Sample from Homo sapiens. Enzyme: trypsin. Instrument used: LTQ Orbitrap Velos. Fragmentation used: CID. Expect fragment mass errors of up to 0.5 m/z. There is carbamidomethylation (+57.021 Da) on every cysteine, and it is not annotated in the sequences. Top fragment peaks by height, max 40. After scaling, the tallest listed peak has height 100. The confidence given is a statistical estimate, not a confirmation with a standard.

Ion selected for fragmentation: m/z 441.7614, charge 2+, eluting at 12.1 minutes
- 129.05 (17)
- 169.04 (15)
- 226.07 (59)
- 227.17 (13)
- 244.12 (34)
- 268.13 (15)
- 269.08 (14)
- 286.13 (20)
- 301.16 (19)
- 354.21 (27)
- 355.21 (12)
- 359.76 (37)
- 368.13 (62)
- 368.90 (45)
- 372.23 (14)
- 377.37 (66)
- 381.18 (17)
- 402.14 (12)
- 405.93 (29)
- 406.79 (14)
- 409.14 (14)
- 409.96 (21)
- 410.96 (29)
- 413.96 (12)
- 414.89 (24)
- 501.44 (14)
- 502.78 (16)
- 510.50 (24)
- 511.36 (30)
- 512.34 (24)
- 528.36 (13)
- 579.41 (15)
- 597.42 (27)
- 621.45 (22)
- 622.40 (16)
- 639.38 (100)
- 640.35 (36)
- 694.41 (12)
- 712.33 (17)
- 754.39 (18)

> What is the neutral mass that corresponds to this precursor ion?
881.508 Da, i.e. (m/z − 1.00728) × 2.

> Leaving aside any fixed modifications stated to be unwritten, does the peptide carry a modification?
No, none to report.

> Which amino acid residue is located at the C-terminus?
K, lysine.

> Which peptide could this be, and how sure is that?
ERPQKPK, probability 99%

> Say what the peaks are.
129.05	y_1-18
244.12	y_2
268.13	b_2-18
286.13	b_2
354.21	y_3-18
372.23	y_3
377.37	y_6^2
511.36	b_4
597.42	y_5
621.45	b_5-18
639.38	b_5
640.35	b_5+i

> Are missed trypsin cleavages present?
No missed sites.

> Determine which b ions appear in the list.
b2, b4 and b5.